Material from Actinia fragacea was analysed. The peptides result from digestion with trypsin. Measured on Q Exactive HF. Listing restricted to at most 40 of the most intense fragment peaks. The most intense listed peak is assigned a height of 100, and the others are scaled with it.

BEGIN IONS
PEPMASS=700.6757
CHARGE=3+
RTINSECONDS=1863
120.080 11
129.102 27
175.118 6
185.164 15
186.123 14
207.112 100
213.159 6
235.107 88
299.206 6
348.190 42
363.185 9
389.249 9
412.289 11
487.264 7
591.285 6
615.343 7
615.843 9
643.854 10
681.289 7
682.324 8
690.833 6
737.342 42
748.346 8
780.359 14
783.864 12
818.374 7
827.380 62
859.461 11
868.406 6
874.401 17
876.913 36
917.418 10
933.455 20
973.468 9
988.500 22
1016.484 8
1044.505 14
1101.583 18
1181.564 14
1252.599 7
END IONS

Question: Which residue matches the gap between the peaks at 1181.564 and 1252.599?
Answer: gap=71.035; residue=alanine (A); residue mass=71.037

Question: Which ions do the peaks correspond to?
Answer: y3 at 363.185, y6 at 737.342, y7 at 874.401, y8 at 973.468, y9 at 1044.505, y10 at 1181.564, y10²⁺ at 591.285, y11 at 1252.599, y12²⁺ at 690.833, y13²⁺ at 748.346, y14²⁺ at 783.864, y15²⁺ at 827.380, y16²⁺ at 876.913, y17²⁺ at 933.455, b2 at 235.107, b3 at 348.190, y1-H2O at 129.102, y12-NH3²⁺ at 682.324, y15-H2O²⁺ at 818.374, y16-NH3²⁺ at 868.406, a2 at 207.112, internal-LV-CO at 185.164, internal-LV at 213.159, F immonium at 120.080

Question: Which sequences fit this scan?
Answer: SFLVSADQAHAVHPNYSEK - almost certain, 99%

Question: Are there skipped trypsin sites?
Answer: No missed sites.

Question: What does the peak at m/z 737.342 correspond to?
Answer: The annotation at m/z 737.342 is y6, which stands for the last 6 residues (PNYSEK), charge 1+.